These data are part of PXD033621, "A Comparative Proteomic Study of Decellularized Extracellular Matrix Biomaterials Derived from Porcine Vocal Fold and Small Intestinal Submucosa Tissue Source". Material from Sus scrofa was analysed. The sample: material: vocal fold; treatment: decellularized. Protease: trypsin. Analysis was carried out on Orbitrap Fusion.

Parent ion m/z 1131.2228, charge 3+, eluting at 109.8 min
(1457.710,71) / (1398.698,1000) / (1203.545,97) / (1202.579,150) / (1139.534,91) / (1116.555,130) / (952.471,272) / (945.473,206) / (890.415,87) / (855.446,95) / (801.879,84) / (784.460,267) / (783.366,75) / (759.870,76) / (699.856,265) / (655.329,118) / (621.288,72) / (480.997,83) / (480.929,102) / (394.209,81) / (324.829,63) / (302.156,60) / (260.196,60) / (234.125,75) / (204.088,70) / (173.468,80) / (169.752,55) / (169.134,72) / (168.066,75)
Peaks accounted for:
234.125 → a2
260.196 → y2
394.209 → PPAQ internal
655.329 → b6
699.856 → y12^2
784.460 → y7
945.473 → y8
1116.555 → b11
1202.579 → y10
1398.698 → y12
Assignment: NFPPAQAGGLYTM(+15.99)SSQLTLPVEQC(+58.01)PADQILK
Confidence in the match: 90%
PTMs: oxidation on M13 and carboxymethylation on C24; Formula: C149H235N37O49S2; Calculated monoisotopic mass: 3390.6476 Da; Mass error: -0.3 ppm; Cleavages seen: 7 of 30; Precursor neutral mass: 3390.647 Da